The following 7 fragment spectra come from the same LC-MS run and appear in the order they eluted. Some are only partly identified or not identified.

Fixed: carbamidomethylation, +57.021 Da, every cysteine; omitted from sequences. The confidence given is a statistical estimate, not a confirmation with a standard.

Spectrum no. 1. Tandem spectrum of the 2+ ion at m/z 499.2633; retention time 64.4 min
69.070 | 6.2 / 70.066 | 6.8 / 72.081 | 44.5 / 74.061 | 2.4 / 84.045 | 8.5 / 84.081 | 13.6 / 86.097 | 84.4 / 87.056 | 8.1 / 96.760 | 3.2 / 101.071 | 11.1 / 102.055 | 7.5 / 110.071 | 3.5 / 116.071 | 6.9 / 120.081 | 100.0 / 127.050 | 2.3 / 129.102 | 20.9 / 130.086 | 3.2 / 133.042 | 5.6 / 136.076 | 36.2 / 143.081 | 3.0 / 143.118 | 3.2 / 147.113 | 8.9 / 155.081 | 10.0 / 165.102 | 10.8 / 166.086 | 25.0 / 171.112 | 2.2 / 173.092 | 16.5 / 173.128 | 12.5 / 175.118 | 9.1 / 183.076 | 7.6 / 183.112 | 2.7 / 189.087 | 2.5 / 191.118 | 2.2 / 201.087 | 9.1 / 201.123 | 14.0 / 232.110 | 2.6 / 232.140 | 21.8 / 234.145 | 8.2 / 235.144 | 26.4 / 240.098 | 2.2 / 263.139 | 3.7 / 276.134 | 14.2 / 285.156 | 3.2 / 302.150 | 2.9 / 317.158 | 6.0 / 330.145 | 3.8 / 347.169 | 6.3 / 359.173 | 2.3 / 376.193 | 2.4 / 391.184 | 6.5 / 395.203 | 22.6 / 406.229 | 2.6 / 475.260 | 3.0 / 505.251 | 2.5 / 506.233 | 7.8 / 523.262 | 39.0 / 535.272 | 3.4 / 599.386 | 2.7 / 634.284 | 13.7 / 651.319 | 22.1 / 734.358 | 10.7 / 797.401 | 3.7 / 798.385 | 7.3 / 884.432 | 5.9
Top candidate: ISYVETSAK
Certainty: almost certain, 98%
Other candidates: n/a
Error: -0.7 ppm | Intensity explained: 36% | Bond coverage: 5 of 8 | From protein: small monomeric GTPase (TRIADDRAFT_22031, B3RTD8) | Protein positions: 147-155 | Order not fixed by the main ion series: Y3-V4, T6-A8
Labelled peaks:
69.070 | 6.2 <none> / 70.066 | 6.8 <none> / 72.081 | 44.5 <V immonium> / 74.061 | 2.4 <T immonium> / 84.045 | 8.5 <E-H2O immonium> / 84.081 | 13.6 <K-NH3 immonium> / 86.097 | 84.4 <L/I immonium> / 87.056 | 8.1 <none> / 96.760 | 3.2 <none> / 101.071 | 11.1 <none> / 102.055 | 7.5 <E immonium> / 110.071 | 3.5 <none> / 116.071 | 6.9 <none> / 120.081 | 100.0 <none> / 127.050 | 2.3 <none> / 129.102 | 20.9 <y1-H2O> / 130.086 | 3.2 <y1-NH3> / 133.042 | 5.6 <none> / 136.076 | 36.2 <Y immonium> / 143.081 | 3.0 <none> / 143.118 | 3.2 <none> / 147.113 | 8.9 <y1> / 155.081 | 10.0 <none> / 165.102 | 10.8 <none> / 166.086 | 25.0 <none> / 171.112 | 2.2 <none> / 173.092 | 16.5 <none> / 173.128 | 12.5 <a2> / 175.118 | 9.1 <none> / 183.076 | 7.6 <none> / 183.112 | 2.7 <b2-H2O> / 189.087 | 2.5 <none> / 191.118 | 2.2 <none> / 201.087 | 9.1 <none> / 201.123 | 14.0 <b2> / 232.110 | 2.6 <none> / 232.140 | 21.8 <none> / 234.145 | 8.2 <none> / 235.144 | 26.4 <none> / 240.098 | 2.2 <none> / 263.139 | 3.7 <none> / 276.134 | 14.2 <none> / 285.156 | 3.2 <none> / 302.150 | 2.9 <none> / 317.158 | 6.0 <none> / 330.145 | 3.8 <none> / 347.169 | 6.3 <none> / 359.173 | 2.3 <none> / 376.193 | 2.4 <none> / 391.184 | 6.5 <none> / 395.203 | 22.6 <none> / 406.229 | 2.6 <y4> / 475.260 | 3.0 <none> / 505.251 | 2.5 <none> / 506.233 | 7.8 <none> / 523.262 | 39.0 <none> / 535.272 | 3.4 <y5> / 599.386 | 2.7 <none> / 634.284 | 13.7 <none> / 651.319 | 22.1 <none> / 734.358 | 10.7 <none> / 797.401 | 3.7 <y7> / 798.385 | 7.3 <none> / 884.432 | 5.9 <y8>
Likely interfering peptide: EAFQQYGR (2+, m/z 499.74): y1 175.118, b2 201.087, y2 232.140, y3 395.203, y4 523.262, y5 651.319, y6 798.385

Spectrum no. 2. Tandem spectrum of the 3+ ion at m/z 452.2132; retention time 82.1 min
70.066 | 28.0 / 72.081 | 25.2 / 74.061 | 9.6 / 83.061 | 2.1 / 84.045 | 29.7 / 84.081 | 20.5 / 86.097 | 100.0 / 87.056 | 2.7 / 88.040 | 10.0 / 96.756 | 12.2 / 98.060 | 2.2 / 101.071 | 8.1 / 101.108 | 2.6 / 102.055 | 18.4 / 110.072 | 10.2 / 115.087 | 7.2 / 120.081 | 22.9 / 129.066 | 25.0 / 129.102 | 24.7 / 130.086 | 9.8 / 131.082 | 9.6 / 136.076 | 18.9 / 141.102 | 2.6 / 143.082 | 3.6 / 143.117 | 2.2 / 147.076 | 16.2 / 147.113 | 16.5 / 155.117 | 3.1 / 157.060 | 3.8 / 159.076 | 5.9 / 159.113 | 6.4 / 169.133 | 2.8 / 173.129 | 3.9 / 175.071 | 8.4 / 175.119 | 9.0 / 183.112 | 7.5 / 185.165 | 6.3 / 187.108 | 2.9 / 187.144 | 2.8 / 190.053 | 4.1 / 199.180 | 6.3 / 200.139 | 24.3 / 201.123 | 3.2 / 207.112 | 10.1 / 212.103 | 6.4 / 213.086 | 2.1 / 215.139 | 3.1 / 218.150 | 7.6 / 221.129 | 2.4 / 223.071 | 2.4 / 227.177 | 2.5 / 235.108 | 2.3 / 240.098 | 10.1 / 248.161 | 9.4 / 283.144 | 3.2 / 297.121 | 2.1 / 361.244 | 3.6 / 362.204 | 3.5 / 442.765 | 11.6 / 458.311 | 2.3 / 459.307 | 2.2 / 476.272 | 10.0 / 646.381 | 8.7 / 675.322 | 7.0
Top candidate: SSASFYELHDAK
Certainty: more likely than not, 75%
Other candidates: n/a
Labelled peaks:
70.066 | 28.0 <none> / 72.081 | 25.2 <none> / 74.061 | 9.6 <y1(2+)> / 83.061 | 2.1 <none> / 84.045 | 29.7 <E-H2O immonium> / 84.081 | 20.5 <K-NH3 immonium> / 86.097 | 100.0 <L/I immonium> / 87.056 | 2.7 <none> / 88.040 | 10.0 <D immonium> / 96.756 | 12.2 <none> / 98.060 | 2.2 <none> / 101.071 | 8.1 <none> / 101.108 | 2.6 <K immonium> / 102.055 | 18.4 <E immonium> / 110.072 | 10.2 <H immonium> / 115.087 | 7.2 <none> / 120.081 | 22.9 <F immonium> / 129.066 | 25.0 <none> / 129.102 | 24.7 <y1-H2O> / 130.086 | 9.8 <y1-NH3> / 131.082 | 9.6 <none> / 136.076 | 18.9 <Y immonium> / 141.102 | 2.6 <none> / 143.082 | 3.6 <none> / 143.117 | 2.2 <none> / 147.076 | 16.2 <a2> / 147.113 | 16.5 <y1> / 155.117 | 3.1 <none> / 157.060 | 3.8 <b2-H2O> / 159.076 | 5.9 <none> / 159.113 | 6.4 <none> / 169.133 | 2.8 <none> / 173.129 | 3.9 <none> / 175.071 | 8.4 <b2> / 175.119 | 9.0 <none> / 183.112 | 7.5 <none> / 185.165 | 6.3 <none> / 187.108 | 2.9 <none> / 187.144 | 2.8 <none> / 190.053 | 4.1 <none> / 199.180 | 6.3 <none> / 200.139 | 24.3 <y2-H2O> / 201.123 | 3.2 <y2-NH3> / 207.112 | 10.1 <none> / 212.103 | 6.4 <none> / 213.086 | 2.1 <none> / 215.139 | 3.1 <none> / 218.150 | 7.6 <y2> / 221.129 | 2.4 <none> / 223.071 | 2.4 <none> / 227.177 | 2.5 <none> / 235.108 | 2.3 <none> / 240.098 | 10.1 <none> / 248.161 | 9.4 <none> / 283.144 | 3.2 <none> / 297.121 | 2.1 <none> / 361.244 | 3.6 <none> / 362.204 | 3.5 <none> / 442.765 | 11.6 <none> / 458.311 | 2.3 <none> / 459.307 | 2.2 <none> / 476.272 | 10.0 <none> / 646.381 | 8.7 <none> / 675.322 | 7.0 <none>

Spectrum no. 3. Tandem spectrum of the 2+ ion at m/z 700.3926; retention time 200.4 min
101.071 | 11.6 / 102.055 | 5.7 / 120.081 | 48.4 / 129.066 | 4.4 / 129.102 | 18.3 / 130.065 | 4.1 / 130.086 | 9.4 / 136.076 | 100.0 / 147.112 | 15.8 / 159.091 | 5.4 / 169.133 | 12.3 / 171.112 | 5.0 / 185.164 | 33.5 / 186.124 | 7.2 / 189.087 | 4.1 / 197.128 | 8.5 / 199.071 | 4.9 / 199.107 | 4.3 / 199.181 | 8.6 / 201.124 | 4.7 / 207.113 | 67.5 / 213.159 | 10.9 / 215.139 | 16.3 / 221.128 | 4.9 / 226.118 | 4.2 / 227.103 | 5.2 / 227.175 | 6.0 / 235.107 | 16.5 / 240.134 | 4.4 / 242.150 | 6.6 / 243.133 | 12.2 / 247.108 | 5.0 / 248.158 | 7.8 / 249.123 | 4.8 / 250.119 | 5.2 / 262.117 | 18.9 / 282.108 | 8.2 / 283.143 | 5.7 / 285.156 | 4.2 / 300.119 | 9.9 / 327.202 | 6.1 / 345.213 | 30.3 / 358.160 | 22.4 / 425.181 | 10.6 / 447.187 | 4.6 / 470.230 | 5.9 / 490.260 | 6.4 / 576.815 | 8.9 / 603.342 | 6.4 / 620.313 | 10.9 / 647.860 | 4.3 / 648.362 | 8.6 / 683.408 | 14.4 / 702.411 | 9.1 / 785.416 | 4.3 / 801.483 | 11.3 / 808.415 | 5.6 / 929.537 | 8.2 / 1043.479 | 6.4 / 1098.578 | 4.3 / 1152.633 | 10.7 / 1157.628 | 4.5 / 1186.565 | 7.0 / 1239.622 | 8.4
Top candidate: IEDLQVVLNQTK
Certainty: almost certain, 99%
Other candidates: n/a
Error: -0.9 ppm | Intensity explained: 23% | Bond coverage: 9 of 11 | From protein: V-type proton ATPase subunit a (TRIADDRAFT_63669, B3RPL7) | Protein positions: 271-282 | Order not fixed by the main ion series: I1-E2, N9-Q10
Labelled peaks:
101.071 | 11.6 <Q immonium> / 102.055 | 5.7 <E immonium> / 120.081 | 48.4 <none> / 129.066 | 4.4 <none> / 129.102 | 18.3 <y1-H2O> / 130.065 | 4.1 <none> / 130.086 | 9.4 <y1-NH3> / 136.076 | 100.0 <none> / 147.112 | 15.8 <y1> / 159.091 | 5.4 <none> / 169.133 | 12.3 <none> / 171.112 | 5.0 <none> / 185.164 | 33.5 <none> / 186.124 | 7.2 <none> / 189.087 | 4.1 <none> / 197.128 | 8.5 <none> / 199.071 | 4.9 <none> / 199.107 | 4.3 <none> / 199.181 | 8.6 <none> / 201.124 | 4.7 <none> / 207.113 | 67.5 <none> / 213.159 | 10.9 <none> / 215.139 | 16.3 <a2> / 221.128 | 4.9 <none> / 226.118 | 4.2 <none> / 227.103 | 5.2 <none> / 227.175 | 6.0 <none> / 235.107 | 16.5 <none> / 240.134 | 4.4 <none> / 242.150 | 6.6 <none> / 243.133 | 12.2 <b2> / 247.108 | 5.0 <none> / 248.158 | 7.8 <y2> / 249.123 | 4.8 <none> / 250.119 | 5.2 <none> / 262.117 | 18.9 <none> / 282.108 | 8.2 <none> / 283.143 | 5.7 <none> / 285.156 | 4.2 <none> / 300.119 | 9.9 <none> / 327.202 | 6.1 <none> / 345.213 | 30.3 <none> / 358.160 | 22.4 <b3> / 425.181 | 10.6 <none> / 447.187 | 4.6 <none> / 470.230 | 5.9 <none> / 490.260 | 6.4 <y4> / 576.815 | 8.9 <none> / 603.342 | 6.4 <y5> / 620.313 | 10.9 <none> / 647.860 | 4.3 <none> / 648.362 | 8.6 <none> / 683.408 | 14.4 <none> / 702.411 | 9.1 <y6> / 785.416 | 4.3 <none> / 801.483 | 11.3 <y7> / 808.415 | 5.6 <none> / 929.537 | 8.2 <y8> / 1043.479 | 6.4 <none> / 1098.578 | 4.3 <none> / 1152.633 | 10.7 <b10> / 1157.628 | 4.5 <none> / 1186.565 | 7.0 <none> / 1239.622 | 8.4 <none>

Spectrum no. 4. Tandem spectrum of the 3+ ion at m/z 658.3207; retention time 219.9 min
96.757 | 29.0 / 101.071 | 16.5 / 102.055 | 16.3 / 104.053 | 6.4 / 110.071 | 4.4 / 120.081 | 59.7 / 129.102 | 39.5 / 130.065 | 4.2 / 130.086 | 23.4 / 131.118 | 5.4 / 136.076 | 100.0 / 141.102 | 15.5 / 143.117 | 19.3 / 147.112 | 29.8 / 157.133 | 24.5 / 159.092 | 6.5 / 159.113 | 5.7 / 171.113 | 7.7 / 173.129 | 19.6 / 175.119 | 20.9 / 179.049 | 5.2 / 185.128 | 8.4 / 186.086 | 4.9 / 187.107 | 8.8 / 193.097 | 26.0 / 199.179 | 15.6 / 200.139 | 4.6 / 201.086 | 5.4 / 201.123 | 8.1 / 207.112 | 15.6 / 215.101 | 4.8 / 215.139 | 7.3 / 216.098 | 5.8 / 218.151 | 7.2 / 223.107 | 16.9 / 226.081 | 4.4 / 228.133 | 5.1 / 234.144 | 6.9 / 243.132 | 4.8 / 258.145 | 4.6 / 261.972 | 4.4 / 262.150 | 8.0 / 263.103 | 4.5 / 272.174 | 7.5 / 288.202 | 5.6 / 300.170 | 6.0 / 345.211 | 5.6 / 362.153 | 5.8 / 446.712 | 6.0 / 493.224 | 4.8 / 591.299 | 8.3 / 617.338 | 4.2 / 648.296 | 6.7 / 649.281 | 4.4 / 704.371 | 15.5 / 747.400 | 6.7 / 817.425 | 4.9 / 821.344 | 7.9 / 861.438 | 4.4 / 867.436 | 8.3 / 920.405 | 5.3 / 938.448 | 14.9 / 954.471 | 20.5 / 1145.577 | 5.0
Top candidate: GYDNKQDVVSYLEEVSK
Certainty: almost certain, 99%
Other candidates: n/a
Error: -1.2 ppm | Intensity explained: 41% | Bond coverage: 8 of 16 | From protein: Amidohydrolase 3 domain-containing protein (TRIADDRAFT_62053, B3SCP8) | Protein positions: 153-169 | Order not fixed by the main ion series: G1-D7, E13-V15
Labelled peaks:
96.757 | 29.0 <none> / 101.071 | 16.5 <Q immonium> / 102.055 | 16.3 <E immonium> / 104.053 | 6.4 <none> / 110.071 | 4.4 <none> / 120.081 | 59.7 <none> / 129.102 | 39.5 <y1-H2O> / 130.065 | 4.2 <none> / 130.086 | 23.4 <y1-NH3> / 131.118 | 5.4 <none> / 136.076 | 100.0 <Y immonium> / 141.102 | 15.5 <none> / 143.117 | 19.3 <none> / 147.112 | 29.8 <y1> / 157.133 | 24.5 <none> / 159.092 | 6.5 <none> / 159.113 | 5.7 <none> / 171.113 | 7.7 <none> / 173.129 | 19.6 <none> / 175.119 | 20.9 <none> / 179.049 | 5.2 <none> / 185.128 | 8.4 <none> / 186.086 | 4.9 <none> / 187.107 | 8.8 <none> / 193.097 | 26.0 <a2> / 199.179 | 15.6 <none> / 200.139 | 4.6 <none> / 201.086 | 5.4 <none> / 201.123 | 8.1 <none> / 207.112 | 15.6 <none> / 215.101 | 4.8 <none> / 215.139 | 7.3 <none> / 216.098 | 5.8 <none> / 218.151 | 7.2 <none> / 223.107 | 16.9 <none> / 226.081 | 4.4 <none> / 228.133 | 5.1 <none> / 234.144 | 6.9 <y2> / 243.132 | 4.8 <none> / 258.145 | 4.6 <none> / 261.972 | 4.4 <none> / 262.150 | 8.0 <none> / 263.103 | 4.5 <none> / 272.174 | 7.5 <none> / 288.202 | 5.6 <none> / 300.170 | 6.0 <none> / 345.211 | 5.6 <none> / 362.153 | 5.8 <none> / 446.712 | 6.0 <none> / 493.224 | 4.8 <internal-SYLE> / 591.299 | 8.3 <y5> / 617.338 | 4.2 <none> / 648.296 | 6.7 <none> / 649.281 | 4.4 <none> / 704.371 | 15.5 <y6> / 747.400 | 6.7 <none> / 817.425 | 4.9 <none> / 821.344 | 7.9 <b7> / 861.438 | 4.4 <none> / 867.436 | 8.3 <y7> / 920.405 | 5.3 <b8> / 938.448 | 14.9 <none> / 954.471 | 20.5 <y8> / 1145.577 | 5.0 <none>

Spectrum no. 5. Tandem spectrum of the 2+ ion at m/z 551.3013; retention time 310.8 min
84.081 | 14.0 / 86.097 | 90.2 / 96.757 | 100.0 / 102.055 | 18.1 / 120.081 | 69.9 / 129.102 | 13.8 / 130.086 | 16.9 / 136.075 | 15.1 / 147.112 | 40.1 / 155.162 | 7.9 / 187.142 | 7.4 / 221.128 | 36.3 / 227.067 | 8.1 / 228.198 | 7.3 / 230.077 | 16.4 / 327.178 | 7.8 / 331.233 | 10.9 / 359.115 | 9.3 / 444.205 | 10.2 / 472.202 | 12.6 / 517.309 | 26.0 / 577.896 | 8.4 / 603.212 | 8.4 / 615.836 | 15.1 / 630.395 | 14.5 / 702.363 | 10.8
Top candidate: [+42.0106]-SDNLIWAIK
Certainty: almost certain, 99%
Other candidates: n/a
Error: +1.3 ppm | Intensity explained: 51% | Bond coverage: 5 of 8 | From protein: Uncharacterized protein (TRIADDRAFT_24456, B3RVY3) | Protein positions: 2-10 | Order not fixed by the main ion series: S1-N3, A7-I8
Labelled peaks:
84.081 | 14.0 <K-NH3 immonium> / 86.097 | 90.2 <L/I immonium> / 96.757 | 100.0 <none> / 102.055 | 18.1 <a1> / 120.081 | 69.9 <none> / 129.102 | 13.8 <y1-H2O> / 130.086 | 16.9 <y1-NH3> / 136.075 | 15.1 <none> / 147.112 | 40.1 <y1> / 155.162 | 7.9 <none> / 187.142 | 7.4 <none> / 221.128 | 36.3 <none> / 227.067 | 8.1 <b2-H2O> / 228.198 | 7.3 <none> / 230.077 | 16.4 <internal-DN> / 327.178 | 7.8 <none> / 331.233 | 10.9 <y3> / 359.115 | 9.3 <b3> / 444.205 | 10.2 <a4> / 472.202 | 12.6 <b4> / 517.309 | 26.0 <y4> / 577.896 | 8.4 <none> / 603.212 | 8.4 <none> / 615.836 | 15.1 <none> / 630.395 | 14.5 <y5> / 702.363 | 10.8 <none>

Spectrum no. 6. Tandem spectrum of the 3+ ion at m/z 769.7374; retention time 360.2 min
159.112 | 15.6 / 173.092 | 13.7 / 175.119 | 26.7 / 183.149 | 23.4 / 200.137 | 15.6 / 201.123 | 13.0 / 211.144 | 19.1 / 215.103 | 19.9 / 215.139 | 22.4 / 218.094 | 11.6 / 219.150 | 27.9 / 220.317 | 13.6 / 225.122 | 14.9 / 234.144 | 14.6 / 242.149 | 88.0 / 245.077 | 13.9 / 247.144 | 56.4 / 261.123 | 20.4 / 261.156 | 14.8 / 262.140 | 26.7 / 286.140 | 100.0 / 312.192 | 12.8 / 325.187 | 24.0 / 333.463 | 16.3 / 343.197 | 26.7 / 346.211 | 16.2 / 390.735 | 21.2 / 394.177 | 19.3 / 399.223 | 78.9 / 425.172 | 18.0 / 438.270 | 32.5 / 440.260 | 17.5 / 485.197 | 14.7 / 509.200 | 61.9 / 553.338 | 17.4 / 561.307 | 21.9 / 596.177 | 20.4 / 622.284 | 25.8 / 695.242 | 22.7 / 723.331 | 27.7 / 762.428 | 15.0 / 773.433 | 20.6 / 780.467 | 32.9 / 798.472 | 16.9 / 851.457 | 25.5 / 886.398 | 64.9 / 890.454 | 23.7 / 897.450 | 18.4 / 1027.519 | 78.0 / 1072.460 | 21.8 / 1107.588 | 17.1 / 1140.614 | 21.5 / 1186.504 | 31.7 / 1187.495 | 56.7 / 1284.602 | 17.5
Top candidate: IQTLIGATPLLNGEYTIDCSK
Certainty: almost certain, 99%
Other candidates: n/a
Error: +3.3 ppm | Intensity explained: 34% | Bond coverage: 11 of 20 | From protein: Peptidase A1 domain-containing protein (TRIADDRAFT_36909, B3RJC6) | Protein positions: 289-309 | Order not fixed by the main ion series: I1-Q2, L4-T8, P9-L11, G13-E14, S20-K21
Labelled peaks:
159.112 | 15.6 <none> / 173.092 | 13.7 <none> / 175.119 | 26.7 <none> / 183.149 | 23.4 <none> / 200.137 | 15.6 <none> / 201.123 | 13.0 <none> / 211.144 | 19.1 <none> / 215.103 | 19.9 <none> / 215.139 | 22.4 <none> / 218.094 | 11.6 <none> / 219.150 | 27.9 <none> / 220.317 | 13.6 <none> / 225.122 | 14.9 <b2-NH3> / 234.144 | 14.6 <y2> / 242.149 | 88.0 <b2> / 245.077 | 13.9 <none> / 247.144 | 56.4 <none> / 261.123 | 20.4 <none> / 261.156 | 14.8 <none> / 262.140 | 26.7 <none> / 286.140 | 100.0 <none> / 312.192 | 12.8 <internal-TPL> / 325.187 | 24.0 <b3-H2O> / 333.463 | 16.3 <none> / 343.197 | 26.7 <b3> / 346.211 | 16.2 <none> / 390.735 | 21.2 <none> / 394.177 | 19.3 <y3> / 399.223 | 78.9 <none> / 425.172 | 18.0 <none> / 438.270 | 32.5 <b4-H2O> / 440.260 | 17.5 <none> / 485.197 | 14.7 <none> / 509.200 | 61.9 <y4> / 553.338 | 17.4 <none> / 561.307 | 21.9 <none> / 596.177 | 20.4 <none> / 622.284 | 25.8 <y5> / 695.242 | 22.7 <none> / 723.331 | 27.7 <y6> / 762.428 | 15.0 <none> / 773.433 | 20.6 <none> / 780.467 | 32.9 <b8-H2O> / 798.472 | 16.9 <b8> / 851.457 | 25.5 <none> / 886.398 | 64.9 <y7> / 890.454 | 23.7 <none> / 897.450 | 18.4 <none> / 1027.519 | 78.0 <none> / 1072.460 | 21.8 <y9> / 1107.588 | 17.1 <none> / 1140.614 | 21.5 <none> / 1186.504 | 31.7 <y10> / 1187.495 | 56.7 <none> / 1284.602 | 17.5 <none>

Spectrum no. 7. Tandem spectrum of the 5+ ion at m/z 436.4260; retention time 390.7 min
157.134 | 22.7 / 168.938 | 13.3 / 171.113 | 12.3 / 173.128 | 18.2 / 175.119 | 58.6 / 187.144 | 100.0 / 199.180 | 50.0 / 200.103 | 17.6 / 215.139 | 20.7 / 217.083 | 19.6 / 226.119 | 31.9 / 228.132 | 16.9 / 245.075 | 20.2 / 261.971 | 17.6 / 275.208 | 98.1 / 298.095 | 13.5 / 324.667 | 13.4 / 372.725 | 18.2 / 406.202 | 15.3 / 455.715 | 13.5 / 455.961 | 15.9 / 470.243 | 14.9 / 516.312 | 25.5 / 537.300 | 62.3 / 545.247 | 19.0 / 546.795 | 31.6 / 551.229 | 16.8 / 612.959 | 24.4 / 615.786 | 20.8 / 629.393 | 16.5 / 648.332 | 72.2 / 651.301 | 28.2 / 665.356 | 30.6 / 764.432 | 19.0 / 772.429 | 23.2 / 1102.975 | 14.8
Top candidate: ICHDVDKYAGAAIVQFDKK
Certainty: highly likely, 90%
Other candidates: n/a
Error: -0.1 ppm | Intensity explained: 35% | Bond coverage: 6 of 18 | From protein: MRH domain-containing protein (TRIADDRAFT_64035, B3S052) | Protein positions: 59-77 | Order not fixed by the main ion series: I1-A11, F16-D17
Labelled peaks:
157.134 | 22.7 <none> / 168.938 | 13.3 <none> / 171.113 | 12.3 <none> / 173.128 | 18.2 <none> / 175.119 | 58.6 <none> / 187.144 | 100.0 <none> / 199.180 | 50.0 <none> / 200.103 | 17.6 <internal-AGA> / 215.139 | 20.7 <none> / 217.083 | 19.6 <none> / 226.119 | 31.9 <none> / 228.132 | 16.9 <none> / 245.075 | 20.2 <none> / 261.971 | 17.6 <none> / 275.208 | 98.1 <y2> / 298.095 | 13.5 <none> / 324.667 | 13.4 <y5-NH3(2+)> / 372.725 | 18.2 <none> / 406.202 | 15.3 <none> / 455.715 | 13.5 <none> / 455.961 | 15.9 <none> / 470.243 | 14.9 <none> / 516.312 | 25.5 <none> / 537.300 | 62.3 <y4> / 545.247 | 19.0 <none> / 546.795 | 31.6 <none> / 551.229 | 16.8 <none> / 612.959 | 24.4 <none> / 615.786 | 20.8 <b11(2+)> / 629.393 | 16.5 <none> / 648.332 | 72.2 <y5-NH3> / 651.301 | 28.2 <b12(2+)> / 665.356 | 30.6 <y5> / 764.432 | 19.0 <y6> / 772.429 | 23.2 <none> / 1102.975 | 14.8 <none>

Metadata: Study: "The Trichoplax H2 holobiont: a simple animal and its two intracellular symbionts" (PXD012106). Material from Trichoplax sp. H2 was analysed. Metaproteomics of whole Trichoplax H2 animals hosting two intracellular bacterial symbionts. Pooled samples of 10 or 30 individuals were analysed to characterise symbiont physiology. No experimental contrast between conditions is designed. Sample conditions: material: whole animals. The digest was prepared with trypsin. The measurements used Q Exactive as the mass spectrometer and HCD for fragmentation.